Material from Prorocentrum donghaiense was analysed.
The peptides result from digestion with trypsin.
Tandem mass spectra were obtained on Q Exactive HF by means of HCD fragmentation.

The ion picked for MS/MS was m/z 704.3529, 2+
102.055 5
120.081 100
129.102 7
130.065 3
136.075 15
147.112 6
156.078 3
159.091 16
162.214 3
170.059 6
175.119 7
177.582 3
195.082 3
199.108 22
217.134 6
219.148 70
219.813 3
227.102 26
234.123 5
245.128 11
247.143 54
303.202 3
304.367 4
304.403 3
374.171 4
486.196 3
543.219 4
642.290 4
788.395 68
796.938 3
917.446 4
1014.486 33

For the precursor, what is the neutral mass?
1406.691 Da; that is (m/z − 1.00728) times 2.

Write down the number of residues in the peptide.
The peptide is 13 residues long.

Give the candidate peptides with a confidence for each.
FVFPEPGAMEGVK, very strong, 99%

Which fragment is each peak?
102.055 is imm E, 120.081 is imm F, 129.102 is y1-H2O, 147.112 is y1, 199.108 is int(PE-CO), 217.134 is int(FP-CO), 219.148 is a2, 227.102 is int(PE), 245.128 is int(FP), 247.143 is b2, 303.202 is y3, 374.171 is int(FPE), 543.219 is int(PGAMEG), 788.395 is y8, 917.446 is y9, 1014.486 is y10

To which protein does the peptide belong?
ABC transporter domain-containing protein (PCOR1329_LOCUS10674, A0ABN9QCB9, Prorocentrum cordatum), residues 901 to 913 (other genes whose proteins hold it: 3).

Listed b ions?
b2.